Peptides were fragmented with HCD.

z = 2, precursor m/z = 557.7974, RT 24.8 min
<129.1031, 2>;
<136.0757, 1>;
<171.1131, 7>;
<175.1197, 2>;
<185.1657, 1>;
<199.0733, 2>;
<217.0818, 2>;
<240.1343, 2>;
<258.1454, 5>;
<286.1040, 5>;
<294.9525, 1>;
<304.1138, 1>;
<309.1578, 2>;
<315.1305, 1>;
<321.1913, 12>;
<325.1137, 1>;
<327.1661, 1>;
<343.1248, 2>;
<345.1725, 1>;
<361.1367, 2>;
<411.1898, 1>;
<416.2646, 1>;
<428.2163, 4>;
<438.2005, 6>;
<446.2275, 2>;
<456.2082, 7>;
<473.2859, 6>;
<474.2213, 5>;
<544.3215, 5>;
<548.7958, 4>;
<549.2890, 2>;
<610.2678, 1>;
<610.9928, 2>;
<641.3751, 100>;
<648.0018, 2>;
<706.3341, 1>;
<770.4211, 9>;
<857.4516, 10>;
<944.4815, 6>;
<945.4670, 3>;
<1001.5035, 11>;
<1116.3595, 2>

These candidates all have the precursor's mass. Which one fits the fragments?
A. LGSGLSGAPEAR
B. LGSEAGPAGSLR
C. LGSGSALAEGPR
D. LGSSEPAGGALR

Answer: D

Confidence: very high, 99%
Fragment ions: 171.1131 is b2+, 175.1197 is y1+, 199.0733 is internal SE-H2O, 217.0818 is internal SE, 240.1343 is b3-H2O+, 258.1454 is b3+, 286.1040 is internal SSE-H2O, 304.1138 is internal SSE, 321.1913 is y7++, 327.1661 is b4-H2O+, 361.1367 is internal GSSE, 416.2646 is y4+, 446.2275 is a5+, 456.2082 is b5-H2O+, 473.2859 is y5+, 474.2213 is b5+, 544.3215 is y6+, 548.7958 is p-H2O++, 549.2890 is p-NH3++, 641.3751 is y7+, 770.4211 is y8+, 857.4516 is y9+, 944.4815 is y10+, 1001.5035 is y11+